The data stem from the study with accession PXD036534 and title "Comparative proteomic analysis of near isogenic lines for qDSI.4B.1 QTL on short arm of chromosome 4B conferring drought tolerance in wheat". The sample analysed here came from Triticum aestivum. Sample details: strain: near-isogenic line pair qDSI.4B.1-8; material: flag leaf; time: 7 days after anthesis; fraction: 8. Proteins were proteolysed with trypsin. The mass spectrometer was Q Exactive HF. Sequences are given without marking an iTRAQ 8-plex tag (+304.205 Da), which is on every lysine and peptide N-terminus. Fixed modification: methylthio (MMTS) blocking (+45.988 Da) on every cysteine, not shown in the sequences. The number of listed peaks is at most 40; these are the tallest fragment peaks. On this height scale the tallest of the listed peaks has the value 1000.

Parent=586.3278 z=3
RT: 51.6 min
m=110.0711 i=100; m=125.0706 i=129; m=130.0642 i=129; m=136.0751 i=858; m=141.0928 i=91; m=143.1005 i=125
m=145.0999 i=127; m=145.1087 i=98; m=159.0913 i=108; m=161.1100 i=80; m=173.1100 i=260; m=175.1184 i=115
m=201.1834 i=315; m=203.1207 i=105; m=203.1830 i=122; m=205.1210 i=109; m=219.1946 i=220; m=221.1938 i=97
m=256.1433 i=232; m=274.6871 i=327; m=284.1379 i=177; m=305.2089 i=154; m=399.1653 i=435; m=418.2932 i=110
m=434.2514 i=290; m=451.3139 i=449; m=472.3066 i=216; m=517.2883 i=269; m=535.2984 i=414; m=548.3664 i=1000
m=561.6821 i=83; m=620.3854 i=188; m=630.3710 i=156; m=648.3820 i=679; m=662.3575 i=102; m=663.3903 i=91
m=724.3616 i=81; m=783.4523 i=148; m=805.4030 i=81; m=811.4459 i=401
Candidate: ETLYPWDPK
Chance of being right: 0.99
Molecular formula: C69[13C]14H125N17[15N]2O22
Mass error: -2.3 ppm
Bond coverage: 7 of 8
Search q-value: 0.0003
Order taken from the database: P5-W6
Assignments: 451.31 [y1], 548.37 [y2], 274.69 [y2^2], 663.39 [y3], 662.36 [y8^2], 434.25 [b1], 535.30 [b2], 648.38 [b3], 811.45 [b4], 517.29 [b2-18], 630.37 [b3-18], 620.39 [a3], 783.45 [a4], 256.14 [int(PW-28)], 284.14 [int(PW)], 399.17 [int(PWD)], 136.08 [imm Y], 159.09 [imm W], 305.21 [intact tag]